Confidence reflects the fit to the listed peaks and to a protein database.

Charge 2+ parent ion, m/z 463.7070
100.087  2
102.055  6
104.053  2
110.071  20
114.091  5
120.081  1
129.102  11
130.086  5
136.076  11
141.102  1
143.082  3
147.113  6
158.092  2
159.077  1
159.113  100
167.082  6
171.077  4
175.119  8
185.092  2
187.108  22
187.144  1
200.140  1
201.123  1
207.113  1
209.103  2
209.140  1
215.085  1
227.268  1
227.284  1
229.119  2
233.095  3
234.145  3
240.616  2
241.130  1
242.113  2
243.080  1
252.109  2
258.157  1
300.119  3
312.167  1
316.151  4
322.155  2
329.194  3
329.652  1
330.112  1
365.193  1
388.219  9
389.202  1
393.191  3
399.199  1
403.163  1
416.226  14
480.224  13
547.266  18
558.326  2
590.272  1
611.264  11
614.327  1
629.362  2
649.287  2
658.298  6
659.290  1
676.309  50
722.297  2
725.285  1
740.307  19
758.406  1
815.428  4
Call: SVEMSAM[Oxidation]R (secure, 99%)
Mods: oxidation on M7
Molecular formula: C35H63N11O14S2
Calculated monoisotopic mass: 925.3997 Da
Mass error: -0.3 ppm
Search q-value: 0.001
Measured neutral mass: 925.399 Da
Order not shown by the fragments: S1-V2
Peak labels: 159.113 = a2; 676.309 = y6-CH4SO; 187.108 = b2; 740.307 = y6; 547.266 = y5-CH4SO; 416.226 = y4-CH4SO; 480.224 = y4; 611.264 = y5; 175.119 = y1; 102.055 = imm. E; 316.151 = b3; 393.191 = y3; 329.194 = y3-CH4SO; 722.297 = y6-H2O; 322.155 = y2; 240.616 = y4^2; 158.092 = y1-NH3; 229.119 = int(VE); 104.053 = imm. M; 159.077 = int(SA); 201.123 = int(VE-CO); 258.157 = y2-CH4SO

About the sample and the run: Protein cleavage by trypsin. Fragment ions were generated by HCD.